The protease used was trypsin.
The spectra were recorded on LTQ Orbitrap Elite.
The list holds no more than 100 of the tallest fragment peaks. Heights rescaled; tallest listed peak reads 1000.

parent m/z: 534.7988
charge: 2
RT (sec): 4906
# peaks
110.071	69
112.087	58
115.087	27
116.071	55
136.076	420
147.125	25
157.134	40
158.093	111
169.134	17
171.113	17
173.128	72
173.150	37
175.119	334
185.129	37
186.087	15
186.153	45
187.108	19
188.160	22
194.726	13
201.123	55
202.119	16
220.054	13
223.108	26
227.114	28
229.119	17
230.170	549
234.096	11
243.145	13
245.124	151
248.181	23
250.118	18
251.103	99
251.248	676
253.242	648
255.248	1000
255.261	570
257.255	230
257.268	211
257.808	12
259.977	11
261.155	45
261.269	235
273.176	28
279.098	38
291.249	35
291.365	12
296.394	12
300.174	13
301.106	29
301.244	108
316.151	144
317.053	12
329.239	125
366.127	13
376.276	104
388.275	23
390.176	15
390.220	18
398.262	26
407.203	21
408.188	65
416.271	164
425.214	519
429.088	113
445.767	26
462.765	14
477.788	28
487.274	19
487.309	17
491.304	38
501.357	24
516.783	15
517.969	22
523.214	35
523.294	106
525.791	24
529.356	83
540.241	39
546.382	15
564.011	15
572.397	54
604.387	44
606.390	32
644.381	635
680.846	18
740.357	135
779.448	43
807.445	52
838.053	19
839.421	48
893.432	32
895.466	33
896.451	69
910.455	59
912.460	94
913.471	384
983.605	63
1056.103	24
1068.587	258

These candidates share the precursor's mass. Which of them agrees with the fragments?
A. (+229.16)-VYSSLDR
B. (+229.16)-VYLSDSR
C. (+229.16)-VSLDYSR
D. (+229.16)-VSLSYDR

C, (+229.16)-VSLDYSR. Matches (b and y ions) = 4 for A, 4 for B, 9 for C and 7 for D.

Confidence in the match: 99%
Peak assignments:
b4: 644.38
tag ion: 230.17
y3: 425.21
immonium Y: 136.08
y1: 175.12
precursor: 1068.59
b2: 416.27
y2-NH3: 245.12
internal-SLD: 316.15
y6: 740.36
b1: 329.24
y1-NH3: 158.09
a1: 301.24
b3: 529.36
y3-NH3: 408.19
immonium R-NH3: 112.09
b5: 807.45
a5: 779.45
y4: 540.24
y4-NH3: 523.21
b2-H2O: 398.26
a3: 501.36
precursor-H2O²⁺: 525.79
a2: 388.28
y3-H2O: 407.20
internal-DYS: 366.13